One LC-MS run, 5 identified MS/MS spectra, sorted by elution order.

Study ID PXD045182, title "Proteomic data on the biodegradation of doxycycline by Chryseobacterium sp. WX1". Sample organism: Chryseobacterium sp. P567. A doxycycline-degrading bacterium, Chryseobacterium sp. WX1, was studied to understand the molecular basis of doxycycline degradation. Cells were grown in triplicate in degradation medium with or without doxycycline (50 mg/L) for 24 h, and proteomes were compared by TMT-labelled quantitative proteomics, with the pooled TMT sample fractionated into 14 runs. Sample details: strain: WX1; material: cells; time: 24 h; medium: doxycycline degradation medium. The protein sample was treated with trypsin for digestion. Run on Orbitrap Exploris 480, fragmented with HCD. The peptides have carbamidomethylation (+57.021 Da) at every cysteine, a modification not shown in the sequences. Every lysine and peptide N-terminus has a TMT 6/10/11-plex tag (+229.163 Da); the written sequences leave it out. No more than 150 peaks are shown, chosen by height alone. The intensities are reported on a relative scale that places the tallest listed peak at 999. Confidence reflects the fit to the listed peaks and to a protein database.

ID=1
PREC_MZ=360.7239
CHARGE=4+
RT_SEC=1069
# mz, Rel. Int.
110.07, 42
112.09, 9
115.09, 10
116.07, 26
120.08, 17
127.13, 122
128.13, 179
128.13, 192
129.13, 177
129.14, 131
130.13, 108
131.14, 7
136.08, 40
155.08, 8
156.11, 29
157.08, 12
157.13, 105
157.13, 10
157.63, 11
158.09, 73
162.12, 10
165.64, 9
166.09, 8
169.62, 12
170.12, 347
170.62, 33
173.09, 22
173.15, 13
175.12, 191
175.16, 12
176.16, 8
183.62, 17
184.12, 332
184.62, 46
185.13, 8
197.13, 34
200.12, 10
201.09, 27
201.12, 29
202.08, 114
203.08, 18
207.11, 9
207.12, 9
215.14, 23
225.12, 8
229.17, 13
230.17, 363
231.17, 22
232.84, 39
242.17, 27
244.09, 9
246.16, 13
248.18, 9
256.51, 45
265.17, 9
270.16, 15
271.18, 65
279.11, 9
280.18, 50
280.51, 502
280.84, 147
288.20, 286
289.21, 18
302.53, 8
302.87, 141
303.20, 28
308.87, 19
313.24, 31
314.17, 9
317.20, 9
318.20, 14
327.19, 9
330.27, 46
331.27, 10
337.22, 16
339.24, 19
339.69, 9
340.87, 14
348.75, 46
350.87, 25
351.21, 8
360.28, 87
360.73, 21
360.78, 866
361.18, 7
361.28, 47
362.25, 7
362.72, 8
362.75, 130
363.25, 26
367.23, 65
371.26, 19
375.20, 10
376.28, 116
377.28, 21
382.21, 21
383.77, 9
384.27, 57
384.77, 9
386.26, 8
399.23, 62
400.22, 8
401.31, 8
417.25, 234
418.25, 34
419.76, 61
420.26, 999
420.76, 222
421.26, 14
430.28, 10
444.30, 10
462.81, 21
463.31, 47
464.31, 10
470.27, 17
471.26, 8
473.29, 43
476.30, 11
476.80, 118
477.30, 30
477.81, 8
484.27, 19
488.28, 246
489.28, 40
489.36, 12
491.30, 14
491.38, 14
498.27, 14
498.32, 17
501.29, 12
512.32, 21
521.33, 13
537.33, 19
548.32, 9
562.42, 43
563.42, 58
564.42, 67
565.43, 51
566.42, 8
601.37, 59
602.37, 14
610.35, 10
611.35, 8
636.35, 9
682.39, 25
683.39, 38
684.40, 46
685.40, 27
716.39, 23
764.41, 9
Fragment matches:
* 110.07 = immonium H
* 112.09 = immonium R-NH3
* 127.13 = reporter ion
* 128.13 = reporter ion
* 128.13 = reporter ion
* 129.13 = reporter ion
* 129.14 = reporter ion
* 130.13 = reporter ion
* 131.14 = reporter ion
* 157.13 = internal LA-CO
* 158.09 = y1-NH3
* 173.09 = internal AE-CO
* 175.12 = y1
* 184.12 = b1 2+
* 184.62 = b1 2+ iso1
* 185.13 = internal LA
* 200.12 = y3-H2O 2+
* 201.09 = internal AE
* 230.17 = cleaved tag
* 231.17 = cleaved tag iso1
* 242.17 = b2 3+
* 271.18 = y2-NH3
* 280.51 = b3 3+
* 280.84 = b3 3+ iso1
* 288.20 = y2
* 289.21 = y2 iso1
* 314.17 = internal LAE
* 318.20 = b4 3+
* 339.24 = a1
* 362.75 = b2 2+
* 363.25 = b2 2+ iso1
* 367.23 = b1
* 399.23 = y3-H2O
* 400.22 = y3-NH3
* 417.25 = y3
* 418.25 = y3 iso1
* 420.26 = b3 2+
* 420.76 = b3 2+ iso1
* 421.26 = b3 2+ iso2
* 470.27 = y4-H2O
* 473.29 = internal KD
* 476.80 = b4 2+
* 477.30 = b4 2+ iso1
* 477.81 = b4 2+ iso2
* 488.28 = y4
* 489.28 = y4 iso1
* 512.32 = b5 2+
* 537.33 = y7 2+
* 601.37 = y5
* 602.37 = y5 iso1
* 716.39 = y6
Proposed sequence: HKDLAELR, 99%
PTMs: only the fixed ones
Bonds covered: 7 of 7
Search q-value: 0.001
Residues the ladder does not order: none

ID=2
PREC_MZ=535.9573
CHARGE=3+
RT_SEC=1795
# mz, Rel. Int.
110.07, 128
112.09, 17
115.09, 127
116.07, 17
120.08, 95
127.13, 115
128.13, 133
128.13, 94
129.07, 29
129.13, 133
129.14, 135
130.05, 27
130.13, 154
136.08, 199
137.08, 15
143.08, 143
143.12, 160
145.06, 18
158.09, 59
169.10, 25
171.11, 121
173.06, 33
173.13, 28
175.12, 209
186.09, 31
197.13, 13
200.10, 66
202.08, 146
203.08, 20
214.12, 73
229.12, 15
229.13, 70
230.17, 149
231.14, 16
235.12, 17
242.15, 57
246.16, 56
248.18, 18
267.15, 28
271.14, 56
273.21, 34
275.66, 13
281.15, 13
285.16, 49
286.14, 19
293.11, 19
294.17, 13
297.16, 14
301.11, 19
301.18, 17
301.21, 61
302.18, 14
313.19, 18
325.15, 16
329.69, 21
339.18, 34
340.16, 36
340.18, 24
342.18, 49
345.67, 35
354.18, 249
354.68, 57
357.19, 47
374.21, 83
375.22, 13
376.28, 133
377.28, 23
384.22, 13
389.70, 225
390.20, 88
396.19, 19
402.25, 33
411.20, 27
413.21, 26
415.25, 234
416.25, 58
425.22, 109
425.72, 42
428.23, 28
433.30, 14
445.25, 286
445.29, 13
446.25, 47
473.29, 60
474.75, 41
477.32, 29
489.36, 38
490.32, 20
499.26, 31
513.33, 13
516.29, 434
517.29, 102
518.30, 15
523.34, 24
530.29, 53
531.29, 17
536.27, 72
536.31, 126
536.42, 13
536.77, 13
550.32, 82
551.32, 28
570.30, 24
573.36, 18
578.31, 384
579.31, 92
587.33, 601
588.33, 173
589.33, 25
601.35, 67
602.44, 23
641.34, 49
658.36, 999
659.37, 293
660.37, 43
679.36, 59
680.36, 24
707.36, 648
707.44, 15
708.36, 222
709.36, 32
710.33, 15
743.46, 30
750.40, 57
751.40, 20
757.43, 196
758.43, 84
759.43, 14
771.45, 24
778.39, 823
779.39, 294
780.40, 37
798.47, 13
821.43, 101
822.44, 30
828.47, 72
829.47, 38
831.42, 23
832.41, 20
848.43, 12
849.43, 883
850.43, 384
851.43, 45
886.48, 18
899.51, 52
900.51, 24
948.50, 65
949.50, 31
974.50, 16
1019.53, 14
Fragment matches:
* 112.09 = immonium R-NH3
* 115.09 = internal AA-CO
* 127.13 = reporter ion
* 128.13 = reporter ion
* 128.13 = reporter ion
* 129.13 = reporter ion
* 129.14 = reporter ion
* 130.13 = reporter ion
* 136.08 = immonium Y
* 137.08 = immonium Y iso1
* 143.08 = internal AA
* 143.12 = internal AV-CO
* 158.09 = y1-NH3
* 171.11 = internal AV
* 175.12 = y1
* 200.10 = internal AQ
* 214.12 = internal AAA
* 229.13 = y2-NH3
* 230.17 = cleaved tag
* 242.15 = internal AAV
* 246.16 = y2
* 271.14 = internal AAQ
* 273.21 = a1
* 285.16 = internal AAAA
* 293.11 = internal YE
* 294.17 = y6 2+
* 301.21 = b1
* 313.19 = internal AAVA
* 329.69 = y7 2+
* 342.18 = internal AAAQ
* 357.19 = y3-NH3
* 374.21 = y3
* 375.22 = y3 iso1
* 415.25 = b2
* 416.25 = b2 iso1
* 428.23 = y4-NH3
* 445.25 = y4
* 446.25 = y4 iso1
* 499.26 = y5-NH3
* 516.29 = y5
* 517.29 = y5 iso1
* 518.30 = y5 iso2
* 550.32 = a3
* 551.32 = a3 iso1
* 570.30 = y6-NH3
* 578.31 = b3
* 579.31 = b3 iso1
* 587.33 = y6
* 588.33 = y6 iso1
* 589.33 = y6 iso2
* 641.34 = y7-NH3
* 658.36 = y7
* 659.37 = y7 iso1
* 660.37 = y7 iso2
* 679.36 = a4
* 680.36 = a4 iso1
* 707.36 = b4
* 708.36 = b4 iso1
* 709.36 = b4 iso2
* 750.40 = a5
* 751.40 = a5 iso1
* 757.43 = y8
* 758.43 = y8 iso1
* 759.43 = y8 iso2
* 778.39 = b5
* 779.39 = b5 iso1
* 780.40 = b5 iso2
* 821.43 = a6
* 822.44 = a6 iso1
* 828.47 = y9
* 829.47 = y9 iso1
* 831.42 = b6-H2O
* 832.41 = b6-H2O iso1
* 849.43 = b6
* 850.43 = b6 iso1
* 851.43 = b6 iso2
* 899.51 = y10
* 900.51 = y10 iso1
* 948.50 = b7
* 949.50 = b7 iso1
* 1019.53 = b8
Proposed sequence: ANYEAAVAAAAQAR, 99%
PTMs: only the fixed ones
Bonds covered: 13 of 13
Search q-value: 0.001
Residues the ladder does not order: none

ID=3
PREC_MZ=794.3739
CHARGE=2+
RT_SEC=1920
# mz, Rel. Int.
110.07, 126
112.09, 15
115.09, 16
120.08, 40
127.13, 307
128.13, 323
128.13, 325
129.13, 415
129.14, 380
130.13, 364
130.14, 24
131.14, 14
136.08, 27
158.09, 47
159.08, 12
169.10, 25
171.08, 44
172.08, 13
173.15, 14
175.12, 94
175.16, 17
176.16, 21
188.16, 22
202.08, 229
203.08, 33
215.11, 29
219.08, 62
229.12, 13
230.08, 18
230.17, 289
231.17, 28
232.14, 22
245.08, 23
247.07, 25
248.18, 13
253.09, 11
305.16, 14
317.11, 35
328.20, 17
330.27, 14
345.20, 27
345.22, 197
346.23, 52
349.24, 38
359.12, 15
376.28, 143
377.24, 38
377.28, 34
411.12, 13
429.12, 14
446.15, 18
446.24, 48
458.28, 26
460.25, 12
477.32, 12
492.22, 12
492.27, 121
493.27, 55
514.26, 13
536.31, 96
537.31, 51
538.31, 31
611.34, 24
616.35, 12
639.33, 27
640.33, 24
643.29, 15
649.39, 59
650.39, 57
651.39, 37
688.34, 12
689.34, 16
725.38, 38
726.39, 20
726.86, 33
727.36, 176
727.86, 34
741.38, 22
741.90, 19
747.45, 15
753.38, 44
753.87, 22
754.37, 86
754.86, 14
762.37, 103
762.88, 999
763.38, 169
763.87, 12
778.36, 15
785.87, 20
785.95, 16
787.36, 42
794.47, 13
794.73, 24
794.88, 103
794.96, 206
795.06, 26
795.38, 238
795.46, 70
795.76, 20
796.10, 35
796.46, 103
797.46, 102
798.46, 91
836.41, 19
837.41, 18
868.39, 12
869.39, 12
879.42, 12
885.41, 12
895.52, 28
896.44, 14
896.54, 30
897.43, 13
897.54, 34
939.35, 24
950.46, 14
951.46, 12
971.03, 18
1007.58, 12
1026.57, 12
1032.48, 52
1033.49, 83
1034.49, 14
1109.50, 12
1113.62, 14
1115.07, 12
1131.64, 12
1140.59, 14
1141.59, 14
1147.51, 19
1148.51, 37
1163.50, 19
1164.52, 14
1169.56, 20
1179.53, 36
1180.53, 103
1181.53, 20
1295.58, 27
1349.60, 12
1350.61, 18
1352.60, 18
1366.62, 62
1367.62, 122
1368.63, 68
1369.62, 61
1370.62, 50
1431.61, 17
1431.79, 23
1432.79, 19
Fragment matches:
* 112.09 = immonium R-NH3
* 120.08 = immonium F
* 127.13 = reporter ion
* 128.13 = reporter ion
* 128.13 = reporter ion
* 129.13 = reporter ion
* 129.14 = reporter ion
* 130.13 = reporter ion
* 130.14 = reporter ion
* 131.14 = reporter ion
* 158.09 = y1-NH3
* 175.12 = y1
* 215.11 = y2-NH3
* 230.17 = cleaved tag
* 231.17 = cleaved tag iso1
* 232.14 = y2
* 328.20 = y3-NH3
* 345.22 = y3
* 346.23 = y3 iso1
* 349.24 = a1
* 377.24 = b1
* 460.25 = y4
* 492.27 = b2
* 493.27 = b2 iso1
* 611.34 = a3
* 639.33 = b3
* 688.34 = y6
* 725.38 = a4
* 726.39 = a4 iso1
* 753.38 = b4
* 762.37 = prec-CH4SO 2+
* 785.87 = prec-NH3 2+
* 836.41 = b5-CH4SO
* 837.41 = b5-CH4SO iso1
* 950.46 = b6-CH4SO
* 951.46 = b6-CH4SO iso1
* 1032.48 = y9-CH4SO
* 1147.51 = y10-CH4SO
* 1179.53 = b8-CH4SO
Proposed sequence: FDFNM(+15.99)NNDLGR, 99%
PTMs: oxidation on M5
Bonds covered: 9 of 10
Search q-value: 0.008
Residues the ladder does not order: none

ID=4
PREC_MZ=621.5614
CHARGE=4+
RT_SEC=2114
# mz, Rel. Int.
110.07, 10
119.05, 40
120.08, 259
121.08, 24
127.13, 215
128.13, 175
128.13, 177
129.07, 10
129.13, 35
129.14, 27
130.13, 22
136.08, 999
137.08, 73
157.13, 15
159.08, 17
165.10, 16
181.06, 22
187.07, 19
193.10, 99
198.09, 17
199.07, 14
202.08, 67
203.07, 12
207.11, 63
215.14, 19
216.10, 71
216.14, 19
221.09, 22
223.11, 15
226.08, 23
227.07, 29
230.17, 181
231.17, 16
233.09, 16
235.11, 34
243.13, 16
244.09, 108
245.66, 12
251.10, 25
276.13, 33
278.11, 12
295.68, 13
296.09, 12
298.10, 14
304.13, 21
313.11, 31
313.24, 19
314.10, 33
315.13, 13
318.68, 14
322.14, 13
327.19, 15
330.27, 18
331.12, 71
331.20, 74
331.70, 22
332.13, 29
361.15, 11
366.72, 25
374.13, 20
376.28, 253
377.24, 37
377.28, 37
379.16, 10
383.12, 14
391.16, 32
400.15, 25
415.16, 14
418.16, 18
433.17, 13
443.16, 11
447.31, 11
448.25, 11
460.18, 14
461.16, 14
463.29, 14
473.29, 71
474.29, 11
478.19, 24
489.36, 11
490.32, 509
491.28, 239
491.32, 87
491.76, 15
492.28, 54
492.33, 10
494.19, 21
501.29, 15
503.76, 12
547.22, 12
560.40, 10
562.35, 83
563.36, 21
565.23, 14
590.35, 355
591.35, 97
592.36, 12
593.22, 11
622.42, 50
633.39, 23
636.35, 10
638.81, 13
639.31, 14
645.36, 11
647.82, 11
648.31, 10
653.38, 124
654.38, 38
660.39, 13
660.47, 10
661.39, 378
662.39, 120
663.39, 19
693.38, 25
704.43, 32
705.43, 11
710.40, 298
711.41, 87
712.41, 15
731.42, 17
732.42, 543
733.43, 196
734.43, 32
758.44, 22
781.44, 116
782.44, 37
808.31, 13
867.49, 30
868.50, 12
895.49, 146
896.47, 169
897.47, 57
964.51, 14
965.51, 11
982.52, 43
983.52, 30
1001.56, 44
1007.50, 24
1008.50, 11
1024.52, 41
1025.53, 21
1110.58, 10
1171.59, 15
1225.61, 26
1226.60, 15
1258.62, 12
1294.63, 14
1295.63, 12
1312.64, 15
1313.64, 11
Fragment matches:
* 120.08 = immonium F
* 121.08 = immonium F iso1
* 127.13 = reporter ion
* 128.13 = reporter ion
* 128.13 = reporter ion
* 129.07 = internal AG
* 129.13 = reporter ion
* 129.14 = reporter ion
* 130.13 = reporter ion
* 136.08 = immonium Y
* 137.08 = immonium Y iso1
* 159.08 = internal DA-CO
* 187.07 = internal DA
* 193.10 = internal GY-CO
* 198.09 = internal SQ-H2O
* 203.07 = internal DS
* 207.11 = internal AY-CO
* 216.10 = internal SQ
* 221.09 = internal GY
* 223.11 = internal YS-CO
* 230.17 = cleaved tag
* 231.17 = cleaved tag iso1
* 233.09 = internal YS-H2O
* 235.11 = internal AY
* 244.09 = internal QD
* 245.66 = y2 2+
* 251.10 = internal YS
* 276.13 = internal FQ
* 278.11 = internal YN
* 304.13 = internal AYS-H2O
* 313.11 = internal SQD-H2O
* 315.13 = internal QDA
* 318.68 = y3-NH3 2+
* 322.14 = internal AYS
* 327.19 = y3 2+
* 331.12 = internal SQD
* 332.13 = internal SQD iso1
* 361.15 = internal YSQ-H2O
* 376.28 = y1
* 377.24 = b1
* 377.28 = y1 iso1
* 379.16 = internal YSQ
* 391.16 = internal FQD
* 418.16 = internal SQDS
* 463.29 = a2
* 473.29 = y2-NH3
* 474.29 = y2-NH3 iso1
* 478.19 = internal QDSF
* 490.32 = y2
* 491.28 = b2
* 491.32 = y2 iso1
* 492.28 = b2 iso1
* 492.33 = y2 iso2
* 494.19 = internal YSQD
* 503.76 = y7-H2O 2+
* 562.35 = a3
* 563.36 = a3 iso1
* 590.35 = b3
* 591.35 = b3 iso1
* 592.36 = b3 iso2
* 633.39 = a4
* 636.35 = y3-NH3
* 653.38 = y3
* 654.38 = y3 iso1
* 661.39 = b4
* 662.39 = b4 iso1
* 663.39 = b4 iso2
* 693.38 = y4-NH3
* 704.43 = a5
* 705.43 = a5 iso1
* 710.40 = y4
* 711.41 = y4 iso1
* 712.41 = y4 iso2
* 732.42 = b5
* 733.43 = b5 iso1
* 734.43 = b5 iso2
* 781.44 = y5
* 782.44 = y5 iso1
* 867.49 = a6
* 868.50 = a6 iso1
* 895.49 = b6
* 896.47 = y6
* 897.47 = y6 iso1
* 964.51 = b7-H2O
* 965.51 = b7-H2O iso1
* 982.52 = b7
* 983.52 = b7 iso1
* 1007.50 = y7-NH3
* 1008.50 = y7-NH3 iso1
* 1024.52 = y7
* 1025.53 = y7 iso1
* 1110.58 = b8
* 1171.59 = y8
* 1225.61 = b9
* 1226.60 = b9 iso1
* 1258.62 = y9
* 1294.63 = b10-H2O
* 1295.63 = b10-H2O iso1
* 1312.64 = b10
* 1313.64 = b10 iso1
Proposed sequence: FNVAAYSQDSFQDAGYNK, 99%
PTMs: only the fixed ones
Bonds covered: 17 of 17
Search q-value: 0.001
Residues the ladder does not order: none

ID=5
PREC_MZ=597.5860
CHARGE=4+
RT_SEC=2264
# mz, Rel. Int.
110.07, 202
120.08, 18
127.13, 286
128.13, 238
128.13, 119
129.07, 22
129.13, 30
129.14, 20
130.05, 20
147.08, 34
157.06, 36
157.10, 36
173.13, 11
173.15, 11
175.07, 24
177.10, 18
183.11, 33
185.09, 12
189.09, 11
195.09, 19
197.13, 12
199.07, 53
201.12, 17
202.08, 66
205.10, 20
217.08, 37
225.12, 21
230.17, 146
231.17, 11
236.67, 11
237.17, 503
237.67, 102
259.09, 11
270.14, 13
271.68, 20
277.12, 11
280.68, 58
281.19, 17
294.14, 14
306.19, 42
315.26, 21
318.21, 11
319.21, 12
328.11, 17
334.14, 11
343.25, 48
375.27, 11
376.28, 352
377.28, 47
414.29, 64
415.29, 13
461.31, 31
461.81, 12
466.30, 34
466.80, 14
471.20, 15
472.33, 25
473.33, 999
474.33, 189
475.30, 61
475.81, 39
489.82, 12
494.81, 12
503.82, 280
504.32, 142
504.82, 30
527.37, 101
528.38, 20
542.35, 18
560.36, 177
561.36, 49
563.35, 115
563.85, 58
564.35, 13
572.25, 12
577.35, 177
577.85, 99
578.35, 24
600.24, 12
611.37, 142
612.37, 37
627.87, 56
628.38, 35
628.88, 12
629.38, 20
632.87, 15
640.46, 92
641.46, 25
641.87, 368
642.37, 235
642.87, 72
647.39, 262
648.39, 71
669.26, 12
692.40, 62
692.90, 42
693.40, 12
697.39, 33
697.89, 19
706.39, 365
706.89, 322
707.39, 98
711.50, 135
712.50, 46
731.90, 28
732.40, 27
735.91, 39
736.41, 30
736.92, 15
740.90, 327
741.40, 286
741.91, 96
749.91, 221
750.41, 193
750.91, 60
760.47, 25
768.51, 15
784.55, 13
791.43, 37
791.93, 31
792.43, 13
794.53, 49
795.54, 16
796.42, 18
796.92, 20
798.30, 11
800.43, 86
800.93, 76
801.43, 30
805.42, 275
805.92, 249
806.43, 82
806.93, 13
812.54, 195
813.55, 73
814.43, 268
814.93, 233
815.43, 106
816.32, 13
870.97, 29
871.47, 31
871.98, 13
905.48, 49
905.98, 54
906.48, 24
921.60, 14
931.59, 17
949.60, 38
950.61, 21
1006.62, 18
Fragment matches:
* 110.07 = immonium H
* 120.08 = immonium F
* 127.13 = reporter ion
* 128.13 = reporter ion
* 128.13 = reporter ion
* 129.13 = reporter ion
* 129.14 = reporter ion
* 147.08 = internal SS-CO
* 157.06 = internal SS-H2O
* 157.10 = internal SP-CO
* 173.13 = internal LS-CO
* 175.07 = internal SS
* 177.10 = internal GF-CO
* 183.11 = internal LS-H2O
* 185.09 = internal SP
* 189.09 = internal ES-CO
* 195.09 = internal HG
* 199.07 = internal ES-H2O
* 201.12 = internal LS
* 205.10 = internal GF
* 217.08 = internal ES
* 230.17 = cleaved tag
* 231.17 = cleaved tag iso1
* 237.17 = y2 2+
* 237.67 = y2 2+ iso1
* 259.09 = internal EE
* 271.68 = y3-H2O 2+
* 277.12 = internal FE
* 280.68 = y3 2+
* 281.19 = y3 2+ iso1
* 315.26 = a1
* 334.14 = internal GFE
* 343.25 = b1
* 376.28 = y1
* 377.28 = y1 iso1
* 414.29 = b2
* 415.29 = b2 iso1
* 466.30 = b7-H2O 2+
* 466.80 = b7-H2O 2+ iso1
* 471.20 = internal HGFE
* 473.33 = y2
* 474.33 = y2 iso1
* 475.30 = b7 2+
* 475.81 = b7 2+ iso1
* 494.81 = b8-H2O 2+
* 503.82 = b8 2+
* 504.32 = b8 2+ iso1
* 504.82 = b8 2+ iso2
* 527.37 = b3
* 528.38 = b3 iso1
* 542.35 = y3-H2O
* 560.36 = y3
* 561.36 = y3 iso1
* 577.35 = b9 2+
* 577.85 = b9 2+ iso1
* 578.35 = b9 2+ iso2
* 629.38 = y4-H2O
* 632.87 = b10-H2O 2+
* 640.46 = b4
* 641.46 = b4 iso1
* 641.87 = b10 2+
* 642.37 = b10 2+ iso1
* 642.87 = b10 2+ iso2
* 647.39 = y4
* 648.39 = y4 iso1
* 697.39 = b11-H2O 2+
* 697.89 = b11-H2O 2+ iso1
* 706.39 = b11 2+
* 706.89 = b11 2+ iso1
* 707.39 = b11 2+ iso2
* 711.50 = b5
* 712.50 = b5 iso1
* 740.90 = b12-H2O 2+
* 741.40 = b12-H2O 2+ iso1
* 741.91 = b12-H2O 2+ iso2
* 749.91 = b12 2+
* 750.41 = b12 2+ iso1
* 750.91 = b12 2+ iso2
* 760.47 = y5
* 784.55 = a6
* 794.53 = b6-H2O
* 795.54 = b6-H2O iso1
* 805.42 = b13-H2O 2+
* 805.92 = b13-H2O 2+ iso1
* 806.43 = b13-H2O 2+ iso2
* 806.93 = b13-H2O 2+ iso3
* 812.54 = b6
* 813.55 = b6 iso1
* 814.43 = b13 2+
* 814.93 = b13 2+ iso1
* 815.43 = b13 2+ iso2
* 870.97 = b14 2+
* 871.47 = b14 2+ iso1
* 871.98 = b14 2+ iso2
* 905.48 = b15-H2O 2+
* 905.98 = b15-H2O 2+ iso1
* 906.48 = b15-H2O 2+ iso2
* 921.60 = a7
* 931.59 = b7-H2O
* 949.60 = b7
* 950.61 = b7 iso1
* 1006.62 = b8
Proposed sequence: IAILATHGFEESELSSPK, 99%
PTMs: only the fixed ones
Bonds covered: 17 of 17
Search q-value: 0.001
Residues the ladder does not order: none